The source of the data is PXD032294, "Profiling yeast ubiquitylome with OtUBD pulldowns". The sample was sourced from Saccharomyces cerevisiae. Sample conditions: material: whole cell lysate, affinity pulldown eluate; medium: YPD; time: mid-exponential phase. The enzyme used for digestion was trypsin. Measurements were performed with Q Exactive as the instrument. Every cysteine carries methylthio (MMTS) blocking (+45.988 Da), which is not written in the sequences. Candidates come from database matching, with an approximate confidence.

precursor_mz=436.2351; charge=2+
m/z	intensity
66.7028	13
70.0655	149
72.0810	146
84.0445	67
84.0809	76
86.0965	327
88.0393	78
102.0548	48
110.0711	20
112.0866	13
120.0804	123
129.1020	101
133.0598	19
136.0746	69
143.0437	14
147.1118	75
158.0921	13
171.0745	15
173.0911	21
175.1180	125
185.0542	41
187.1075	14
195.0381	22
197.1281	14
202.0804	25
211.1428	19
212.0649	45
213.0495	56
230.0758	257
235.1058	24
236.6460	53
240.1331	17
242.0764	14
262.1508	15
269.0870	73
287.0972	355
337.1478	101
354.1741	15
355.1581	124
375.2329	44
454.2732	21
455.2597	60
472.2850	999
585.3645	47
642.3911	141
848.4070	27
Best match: DNGLPLSR, 0.99
Calculated monoisotopic mass: 870.4559 Da
Explained intensity: 70%
Taxon: Saccharomyces cerevisiae
Order not fixed by the main ion series: D1-N2
Annotated peaks: 70.0655 = imm(P), 86.0965 = imm(L/I), 88.0393 = a1, 112.0866 = imm(R-NH3), 158.0921 = y1-NH3, 175.1180 = y1, 202.0804 = a2, 211.1428 = internal LP, 212.0649 = b2-H2O, 213.0495 = b2-NH3, 230.0758 = b2, 236.6460 = y4++, 262.1508 = y2, 269.0870 = b3-H2O, 287.0972 = b3, 375.2329 = y3, 454.2732 = y4-H2O, 455.2597 = y4-NH3, 472.2850 = y4, 585.3645 = y5, 642.3911 = y6